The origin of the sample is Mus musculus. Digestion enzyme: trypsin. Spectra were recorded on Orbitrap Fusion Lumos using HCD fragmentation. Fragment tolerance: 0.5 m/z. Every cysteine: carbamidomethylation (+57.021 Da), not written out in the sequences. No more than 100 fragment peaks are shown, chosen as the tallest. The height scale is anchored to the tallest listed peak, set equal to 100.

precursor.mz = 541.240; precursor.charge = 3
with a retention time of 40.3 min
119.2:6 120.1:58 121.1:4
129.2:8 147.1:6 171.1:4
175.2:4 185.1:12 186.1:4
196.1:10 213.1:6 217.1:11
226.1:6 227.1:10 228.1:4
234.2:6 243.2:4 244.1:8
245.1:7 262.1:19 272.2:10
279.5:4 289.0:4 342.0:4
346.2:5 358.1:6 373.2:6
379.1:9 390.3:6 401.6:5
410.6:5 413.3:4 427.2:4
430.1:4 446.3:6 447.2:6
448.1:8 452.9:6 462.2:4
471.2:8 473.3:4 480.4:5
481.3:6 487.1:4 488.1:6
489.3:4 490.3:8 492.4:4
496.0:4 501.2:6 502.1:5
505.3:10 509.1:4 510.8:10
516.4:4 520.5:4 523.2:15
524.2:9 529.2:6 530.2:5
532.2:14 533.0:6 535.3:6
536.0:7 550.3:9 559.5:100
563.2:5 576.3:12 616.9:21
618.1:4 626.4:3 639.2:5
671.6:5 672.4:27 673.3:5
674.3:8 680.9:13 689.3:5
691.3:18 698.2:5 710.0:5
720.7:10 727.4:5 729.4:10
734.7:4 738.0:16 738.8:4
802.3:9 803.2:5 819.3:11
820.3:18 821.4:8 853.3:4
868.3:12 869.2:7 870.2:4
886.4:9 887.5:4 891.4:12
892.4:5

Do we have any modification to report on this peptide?
None.

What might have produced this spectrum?
FNQDPEAEDEGRSK
Estimated confidence: secure

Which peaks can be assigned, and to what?
mz,ion
147.1,y1+
576.3,y5+
691.3,y6+
820.3,y7+
410.6,y7++
891.4,y8+
510.8,y9++
559.5,y10++
680.9,y12++
738.0,y13++
262.1,b2+
505.3,b4+
802.3,b7+
129.2,y1-H2O+
217.1,y2-NH3+
674.3,y6-NH3+
550.3,y10-H2O++
244.1,b2-H2O+
488.1,b4-NH3+
616.9,y11++ or b11++
120.1,F immonium
803.2,b7+ iso1
821.4,y7+ iso1
892.4,y8+ iso1

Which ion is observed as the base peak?
The ion y10++ accounts for m/z 559.5: the last 10 residues (PEAEDEGRSK), charge 2+.

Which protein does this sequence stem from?
Arginyl-tRNA--protein transferase 1 (Ate1, Q9Z2A5), residues 451 to 464.

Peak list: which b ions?
b2, b4 and b7.

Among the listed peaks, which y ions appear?
y1, y5, y6, y7, y8, y9, y10, y12 and y13.